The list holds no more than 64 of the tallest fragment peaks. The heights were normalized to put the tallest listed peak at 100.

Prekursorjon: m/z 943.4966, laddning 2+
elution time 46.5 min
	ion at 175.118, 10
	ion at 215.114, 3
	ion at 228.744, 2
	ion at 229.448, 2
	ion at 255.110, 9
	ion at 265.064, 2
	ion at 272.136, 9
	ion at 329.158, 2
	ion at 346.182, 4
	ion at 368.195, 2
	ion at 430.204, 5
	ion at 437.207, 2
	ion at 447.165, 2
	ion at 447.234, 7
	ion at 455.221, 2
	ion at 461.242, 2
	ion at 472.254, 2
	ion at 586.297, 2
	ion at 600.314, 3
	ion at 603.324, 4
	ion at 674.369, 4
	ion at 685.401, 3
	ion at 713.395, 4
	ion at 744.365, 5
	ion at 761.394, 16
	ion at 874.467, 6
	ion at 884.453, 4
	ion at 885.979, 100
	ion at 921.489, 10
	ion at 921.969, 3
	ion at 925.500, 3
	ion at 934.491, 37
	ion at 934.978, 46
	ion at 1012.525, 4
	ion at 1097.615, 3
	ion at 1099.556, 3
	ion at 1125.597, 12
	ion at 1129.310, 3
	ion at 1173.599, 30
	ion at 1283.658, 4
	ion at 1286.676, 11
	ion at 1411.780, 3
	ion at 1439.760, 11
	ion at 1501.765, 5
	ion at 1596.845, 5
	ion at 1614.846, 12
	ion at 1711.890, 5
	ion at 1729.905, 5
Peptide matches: {"DRLSQIGNQISAGVTGGGR": 0.99}
Formula: C76H132N28O28 | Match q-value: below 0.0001 | From protein: acetyl-CoA C-acyltransferase (SMACR_03432, A0A8S8ZM99) | Taxon: Sordaria macrospora | Neutral mass: 1884.979 Da | Residues whose order the peaks leave open: G7-N8, G13-V14
Fragment assignments: y1+ at 175.118; y2-NH3+ at 215.114; b2-NH3+ at 255.110; b2+ at 272.136; y4-NH3+ at 329.158; y4+ at 346.182; b3-NH3+ at 368.195; y5-NH3+ at 430.204; y5+ at 447.234; b4-NH3+ at 455.221; b4+ at 472.254; y7-NH3+ at 586.297; b5+ at 600.314; y7+ at 603.324; y8+ at 674.369; a6+ at 685.401; b6+ at 713.395; y9-NH3+ at 744.365; y9+ at 761.394; y10+ at 874.467; b8+ at 884.453; y18++ at 885.979; precursor-H2O++ at 934.491; precursor-NH3++ at 934.978; b9+ at 1012.525; y12-NH3+ at 1099.556; b10+ at 1125.597; y13+ at 1173.599; b12+ at 1283.658; y14+ at 1286.676; b14+ at 1439.760; y16+ at 1501.765; y17-H2O+ at 1596.845; y17+ at 1614.846; b18+ at 1711.890

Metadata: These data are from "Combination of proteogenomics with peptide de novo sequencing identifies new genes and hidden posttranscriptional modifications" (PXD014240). Sample species: Sordaria macrospora. Sample conditions: strain: R19027 (wild type); genotype: wild type; genome: PRJNA391581; material: mycelium; time: 7 days; medium: BMM liquid medium; method: trypsin digestion, pH 8. The proteins had been digested by trypsin.